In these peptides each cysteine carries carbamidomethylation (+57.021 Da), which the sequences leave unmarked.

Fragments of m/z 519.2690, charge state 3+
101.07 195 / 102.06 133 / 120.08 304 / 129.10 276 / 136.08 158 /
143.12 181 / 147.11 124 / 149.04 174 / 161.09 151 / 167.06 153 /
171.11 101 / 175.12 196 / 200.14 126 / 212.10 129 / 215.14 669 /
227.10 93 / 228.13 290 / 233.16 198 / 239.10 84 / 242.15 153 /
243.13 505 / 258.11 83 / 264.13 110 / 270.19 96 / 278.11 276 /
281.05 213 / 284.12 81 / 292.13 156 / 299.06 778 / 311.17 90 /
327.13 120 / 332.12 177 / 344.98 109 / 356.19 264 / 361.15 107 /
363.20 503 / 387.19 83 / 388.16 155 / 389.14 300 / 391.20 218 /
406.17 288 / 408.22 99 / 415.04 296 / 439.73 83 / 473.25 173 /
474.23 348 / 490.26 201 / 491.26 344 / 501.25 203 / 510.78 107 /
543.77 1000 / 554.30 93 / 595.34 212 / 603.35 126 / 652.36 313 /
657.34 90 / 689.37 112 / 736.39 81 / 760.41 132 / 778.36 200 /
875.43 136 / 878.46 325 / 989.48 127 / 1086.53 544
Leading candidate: LEAGVPNDAAEWKR (0.99)
Modifications: none
Elemental formula: C68H106N20O22
Calculated monoisotopic mass: 1554.7791 Da
Mass error: +3.9 ppm
Explained intensity: 30%
Backbone bonds with an ion: 7 of 13
Order taken from the database: L1-E2, A3-V5, A10-K13
Explained peaks: 102.06: immonium E, 175.12: y1, 215.14: a2, 228.13: int. AGV, 243.13: b2, 258.11: int. EAG, 311.17: int. VPN, 327.13: int. PND, 543.77: y9 2+, 657.34: y12 2+, 689.37: y5, 760.41: y6, 875.43: y7, 989.48: y8, 1086.53: y9

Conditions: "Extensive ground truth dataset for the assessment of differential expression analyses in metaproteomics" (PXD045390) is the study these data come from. Peptides were generated by digestion with trypsin. Acquisition: HCD on Orbitrap Exploris 480.